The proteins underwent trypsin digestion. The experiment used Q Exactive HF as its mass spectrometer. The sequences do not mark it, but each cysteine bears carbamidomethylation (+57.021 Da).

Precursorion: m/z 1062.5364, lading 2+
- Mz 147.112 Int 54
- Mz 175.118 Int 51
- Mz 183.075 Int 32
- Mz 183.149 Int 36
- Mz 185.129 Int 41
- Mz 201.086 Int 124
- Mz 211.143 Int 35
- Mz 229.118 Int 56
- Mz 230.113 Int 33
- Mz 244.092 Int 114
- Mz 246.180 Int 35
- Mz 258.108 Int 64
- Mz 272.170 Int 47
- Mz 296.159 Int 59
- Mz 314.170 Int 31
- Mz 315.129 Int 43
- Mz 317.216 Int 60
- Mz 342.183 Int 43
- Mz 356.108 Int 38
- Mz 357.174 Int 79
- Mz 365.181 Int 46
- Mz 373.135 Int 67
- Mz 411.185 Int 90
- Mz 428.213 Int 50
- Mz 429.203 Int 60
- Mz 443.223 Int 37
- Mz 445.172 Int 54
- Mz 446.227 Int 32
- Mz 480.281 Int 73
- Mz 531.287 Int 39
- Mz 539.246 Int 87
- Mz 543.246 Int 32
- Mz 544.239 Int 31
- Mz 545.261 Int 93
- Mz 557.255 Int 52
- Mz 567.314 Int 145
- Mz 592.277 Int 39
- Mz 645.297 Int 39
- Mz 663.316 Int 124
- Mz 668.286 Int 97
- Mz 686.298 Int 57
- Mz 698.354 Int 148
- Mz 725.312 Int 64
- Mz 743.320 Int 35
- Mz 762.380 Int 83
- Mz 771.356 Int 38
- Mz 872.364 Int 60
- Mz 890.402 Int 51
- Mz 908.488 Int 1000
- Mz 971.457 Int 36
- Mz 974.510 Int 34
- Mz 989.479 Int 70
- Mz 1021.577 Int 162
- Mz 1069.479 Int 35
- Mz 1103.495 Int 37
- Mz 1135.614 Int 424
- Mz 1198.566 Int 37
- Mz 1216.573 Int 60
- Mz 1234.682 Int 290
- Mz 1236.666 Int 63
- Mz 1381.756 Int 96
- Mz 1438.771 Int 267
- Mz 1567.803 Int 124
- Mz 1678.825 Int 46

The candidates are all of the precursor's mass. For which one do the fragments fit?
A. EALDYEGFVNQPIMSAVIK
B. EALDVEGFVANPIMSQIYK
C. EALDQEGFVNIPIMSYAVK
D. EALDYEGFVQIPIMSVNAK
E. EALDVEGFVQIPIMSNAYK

C

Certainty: 0.99
Explained peaks: 147.112 y1+ | 183.075 b2-H2O+ | 183.149 int IP-CO | 185.129 int AL | 201.086 b2+ | 211.143 int IP | 229.118 int LD | 230.113 int QE-CO | 244.092 int DQ | 246.180 y2+ | 258.108 int QE | 296.159 b3-H2O+ | 314.170 b3+ | 315.129 int QEG | 317.216 y3+ | 342.183 int PIM | 357.174 int LDQ | 373.135 int DQE | 411.185 b4-H2O+ | 428.213 int ALDQ | 480.281 y4+ | 539.246 b5-H2O+ | 557.255 b5+ | 567.314 y5+ | 592.277 int PIMSY | 663.316 int PIMSYA | 668.286 b6-H2O+ | 686.298 b6+ | 698.354 y6+ | 725.312 b7-H2O+ | 743.320 b7+ | 908.488 y8+ | 1021.577 y9+ | 1103.495 b10+ | 1135.614 y10+ | 1198.566 b11-H2O+ | 1216.573 b11+ | 1234.682 y11+ | 1381.756 y12+ | 1438.771 y13+ | 1567.803 y14+